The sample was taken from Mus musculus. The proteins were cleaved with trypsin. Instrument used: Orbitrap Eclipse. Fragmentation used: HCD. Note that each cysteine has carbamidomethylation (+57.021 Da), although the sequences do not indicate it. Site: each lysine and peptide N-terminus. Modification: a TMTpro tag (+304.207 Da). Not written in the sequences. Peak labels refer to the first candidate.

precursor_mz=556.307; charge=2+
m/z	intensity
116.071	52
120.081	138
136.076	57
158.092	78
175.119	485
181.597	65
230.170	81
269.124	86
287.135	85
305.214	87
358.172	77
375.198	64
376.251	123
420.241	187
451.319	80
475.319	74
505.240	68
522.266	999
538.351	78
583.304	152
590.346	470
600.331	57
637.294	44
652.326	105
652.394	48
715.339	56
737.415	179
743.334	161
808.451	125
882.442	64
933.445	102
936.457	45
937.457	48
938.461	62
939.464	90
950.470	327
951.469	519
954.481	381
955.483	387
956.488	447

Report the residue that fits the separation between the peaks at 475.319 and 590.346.
It works out to 115.027, which fits aspartate (D) (residue mass 115.027).

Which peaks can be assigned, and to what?
175.119 (y1 +R); 375.198 (y3 +AE); 522.266 (y4 +F); 637.294 (y5 +D); 376.251 (b1 +A); 475.319 (b2 +V); 590.346 (b3 +D); 737.415 (b4 +F); 808.451 (b5 +A); 158.092 (y1-NH3); 287.135 (y2-NH3); 358.172 (y3-NH3); 505.240 (y4-NH3); 120.081 (imm F); 305.214 (intact tag)

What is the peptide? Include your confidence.
AVDFAER 99%

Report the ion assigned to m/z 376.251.
Ion b1 is the peak at m/z 376.251: the first residue (A), charge 1+.

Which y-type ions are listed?
y1, y3, y4 and y5.

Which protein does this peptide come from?
Large ribosomal subunit protein uL2 (Rpl8, P62918), residues 31 to 37 (not unique: other genes encoding it, 1).

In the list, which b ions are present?
b1, b2, b3, b4 and b5.